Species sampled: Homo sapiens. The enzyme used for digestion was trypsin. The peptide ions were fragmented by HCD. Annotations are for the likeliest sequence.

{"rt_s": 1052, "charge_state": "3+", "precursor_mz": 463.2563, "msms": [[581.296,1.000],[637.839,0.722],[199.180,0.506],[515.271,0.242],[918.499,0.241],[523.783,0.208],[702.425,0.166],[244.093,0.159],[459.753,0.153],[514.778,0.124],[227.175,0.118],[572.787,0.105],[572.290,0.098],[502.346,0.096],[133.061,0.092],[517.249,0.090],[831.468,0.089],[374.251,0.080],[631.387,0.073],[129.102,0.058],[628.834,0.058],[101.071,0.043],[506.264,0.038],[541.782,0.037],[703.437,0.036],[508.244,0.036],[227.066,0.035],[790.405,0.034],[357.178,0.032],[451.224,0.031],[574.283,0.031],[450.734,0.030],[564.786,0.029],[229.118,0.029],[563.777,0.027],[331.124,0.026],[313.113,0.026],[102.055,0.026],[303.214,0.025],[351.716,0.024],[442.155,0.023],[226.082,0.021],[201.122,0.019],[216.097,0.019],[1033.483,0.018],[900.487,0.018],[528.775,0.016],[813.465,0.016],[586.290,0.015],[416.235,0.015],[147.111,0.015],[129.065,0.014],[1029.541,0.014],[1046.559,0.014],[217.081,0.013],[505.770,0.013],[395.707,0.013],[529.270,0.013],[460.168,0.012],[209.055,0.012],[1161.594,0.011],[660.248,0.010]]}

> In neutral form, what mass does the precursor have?
Evaluating 3 × (m/z − 1.00728) gives 1386.747 Da.

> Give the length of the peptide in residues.
A total of 12 residues.

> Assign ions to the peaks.
147.11: y1 +K; 303.21: y2 +R; 374.25: y3 +A; 502.35: y4 +K; 631.39: y5 +E; 702.43: y6 +A; 351.72: y6++; 831.47: y7 +E; 416.24: y7++; 918.50: y8 +S; 459.75: y8++; 1046.56: y9 +Q; 523.78: y9++; 1161.59: y10 +D; 581.30: y10++; 637.84: y11++ +L; 227.18: b2 +IL; 129.10: y1-H2O; 900.49: y8-H2O; 1029.54: y9-NH3; 514.78: y9-H2O++; 515.27: y9-NH3++; 572.29: y10-H2O++; 572.79: y10-NH3++; 628.83: y11-H2O++; 199.18: a2; 201.12: int(LD-CO); 216.10: int(QS); 217.08: int(SE); 229.12: int(LD); 244.09: int(DQ); 313.11: int(DQS-H2O); 331.12: int(DQS); 357.18: int(LDQ); 460.17: int(DQSE); 101.07: imm. Q; 102.06: imm. E

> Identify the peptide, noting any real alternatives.
* ILDQSEAEKARK [0.99]

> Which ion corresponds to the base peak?
Identity of m/z 581.296: y10++ - the last 10 residues (DQSEAEKARK), charge 2+.

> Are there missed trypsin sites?
2: after K9 and R11.